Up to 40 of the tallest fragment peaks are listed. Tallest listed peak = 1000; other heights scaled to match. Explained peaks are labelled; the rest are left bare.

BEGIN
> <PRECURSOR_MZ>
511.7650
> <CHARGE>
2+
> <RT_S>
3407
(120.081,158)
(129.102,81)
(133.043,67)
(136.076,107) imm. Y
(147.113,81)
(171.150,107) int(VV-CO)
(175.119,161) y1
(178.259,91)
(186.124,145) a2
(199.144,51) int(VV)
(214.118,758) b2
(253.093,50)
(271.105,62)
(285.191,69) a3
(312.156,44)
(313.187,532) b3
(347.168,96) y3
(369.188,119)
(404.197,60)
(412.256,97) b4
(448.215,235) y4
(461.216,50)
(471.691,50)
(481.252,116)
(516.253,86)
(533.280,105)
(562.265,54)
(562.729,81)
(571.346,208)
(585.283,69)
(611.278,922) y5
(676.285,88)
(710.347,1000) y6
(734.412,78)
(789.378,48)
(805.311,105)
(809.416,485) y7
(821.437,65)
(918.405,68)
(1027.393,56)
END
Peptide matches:
  [Carbamyl]-GIVVYTGDR (prob. 0.85)
PTMs: carbamylation on the N-terminus
Formula: C44H71N13O15
Theoretical neutral mass: 1021.5193 Da
Explained intensity: 69%
Bonds covered: 6 of 8
Protein's organism: Mus musculus
Neutral mass: 1021.515 Da
Order taken from the database: G1-I2, G7-D8

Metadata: This sample is of Mus musculus origin. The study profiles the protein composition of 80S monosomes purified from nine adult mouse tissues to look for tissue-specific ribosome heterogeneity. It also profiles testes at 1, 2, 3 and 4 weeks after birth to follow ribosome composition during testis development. Sample details: material: kidney; time: adult; extract: 80S ribosome (monosome) proteins. Protease: trypsin. MS/MS on Orbitrap Fusion Lumos, fragmentation by HCD.